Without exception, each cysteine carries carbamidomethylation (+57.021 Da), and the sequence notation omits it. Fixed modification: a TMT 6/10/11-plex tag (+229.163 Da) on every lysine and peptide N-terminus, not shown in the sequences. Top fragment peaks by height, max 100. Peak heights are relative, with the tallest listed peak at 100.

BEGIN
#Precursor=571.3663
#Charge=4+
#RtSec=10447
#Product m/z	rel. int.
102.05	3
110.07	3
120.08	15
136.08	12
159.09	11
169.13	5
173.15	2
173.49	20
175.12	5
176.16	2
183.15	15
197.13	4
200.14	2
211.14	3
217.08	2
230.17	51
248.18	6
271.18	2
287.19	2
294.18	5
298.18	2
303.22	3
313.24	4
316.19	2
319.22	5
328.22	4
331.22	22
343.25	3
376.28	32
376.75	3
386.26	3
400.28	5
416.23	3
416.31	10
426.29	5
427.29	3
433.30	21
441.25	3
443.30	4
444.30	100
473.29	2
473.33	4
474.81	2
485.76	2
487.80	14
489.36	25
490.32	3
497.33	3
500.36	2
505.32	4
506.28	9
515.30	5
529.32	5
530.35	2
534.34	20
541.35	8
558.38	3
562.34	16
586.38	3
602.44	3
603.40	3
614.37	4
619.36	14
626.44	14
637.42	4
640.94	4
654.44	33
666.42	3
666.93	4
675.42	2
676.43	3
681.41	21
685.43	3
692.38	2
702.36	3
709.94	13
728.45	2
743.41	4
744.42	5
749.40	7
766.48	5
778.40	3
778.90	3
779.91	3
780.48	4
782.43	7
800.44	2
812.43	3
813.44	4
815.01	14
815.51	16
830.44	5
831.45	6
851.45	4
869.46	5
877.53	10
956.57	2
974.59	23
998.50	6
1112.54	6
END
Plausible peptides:
* TIPIPISKPPVFTGK, 0.99
PTMs: only the fixed ones | Calculated mass: 2281.4382 Da | Precursor error: -0.9 ppm | Share of listed intensity explained: 62% | Measured neutral mass: 2281.436 Da
Fragment assignments: 120.08 -> imm F | 169.13 -> PV-CO internal | 183.15 -> IP-CO internal | 197.13 -> PV internal | 211.14 -> IP internal | 230.17 -> cleaved tag | 294.18 -> PPV internal | 298.18 -> PIS internal | 303.22 -> a1 | 331.22 -> b1 | 376.28 -> y1 | 416.31 -> a2 | 426.29 -> b2-H2O | 433.30 -> y2 | 441.25 -> PPVF internal | 444.30 -> b2 | 487.80 -> y7 2+ | 534.34 -> y3 | 541.35 -> b3 | 558.38 -> ISK internal | 626.44 -> a4 | 654.44 -> b4 | 666.42 -> y8 2+ | 666.93 -> y8 2+ isotope | 681.41 -> y4 | 709.94 -> y9 2+ | 766.48 -> y10 2+ | 780.48 -> y5 | 815.01 -> y11 2+ | 815.51 -> y11 2+ isotope | 877.53 -> y6 | 956.57 -> y7-H2O | 974.59 -> y7
Likely co-fragmented peptide: FEIYSENILK [z=3] - 489.36 -> y2 | 506.28 -> b2 | 602.44 -> y3 | 619.36 -> b3 | 782.43 -> b4 | 869.46 -> b5 | 998.50 -> b6 | 1112.54 -> b7

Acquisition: In terms of species, the sample is from Sus scrofa domesticus. Sample details: strain: Large White; material: myocardial tissue. Digest: trypsin. For these measurements the instrument was Orbitrap Fusion and fragmentation was done by HCD.